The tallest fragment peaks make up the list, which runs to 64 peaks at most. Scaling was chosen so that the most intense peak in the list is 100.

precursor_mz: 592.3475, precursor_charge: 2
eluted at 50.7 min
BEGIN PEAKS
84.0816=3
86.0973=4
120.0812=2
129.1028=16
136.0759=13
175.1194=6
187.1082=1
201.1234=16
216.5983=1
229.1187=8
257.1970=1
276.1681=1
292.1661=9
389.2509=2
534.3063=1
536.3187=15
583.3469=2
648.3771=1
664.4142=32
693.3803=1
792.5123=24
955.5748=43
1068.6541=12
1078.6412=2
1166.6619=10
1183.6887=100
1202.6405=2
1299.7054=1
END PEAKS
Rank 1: DIYKKFLTR
Match probability: 99%
Formula: C56H90N14O14
Calculated monoisotopic mass: 1182.6761 Da
Mass error: +3.7 ppm
Matched intensity: 89%
Bonds covered: 8 of 8
From protein: Phosphatidylinositol-binding clathrin assembly protein (PICALM, Q13492)
Taxon: Homo sapiens
Precursor neutral mass: 1182.680 Da
Order not shown by the fragments: none
Annotated peaks: precursor 1183.6887; y7 955.5748; y5 664.4142; y6 792.5123; a2 201.1234; y4 536.3187; imm. Y 136.0759; y8 1068.6541; YK internal 292.1661; b2 229.1187; y1 175.1194; imm. L/I 86.0973; imm. K-NH3 84.0816; y3 389.2509; precursor-H2O++ 583.3469; imm. F 120.0812; b5 648.3771; KK internal 257.1970; y2 276.1681

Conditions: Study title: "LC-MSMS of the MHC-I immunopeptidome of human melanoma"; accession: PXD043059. Sample: Homo sapiens. The sample: extract: MHC class I immunoprecipitated peptides. Note that the peptides were measured with no protease digestion. The instrument used was orbitrap.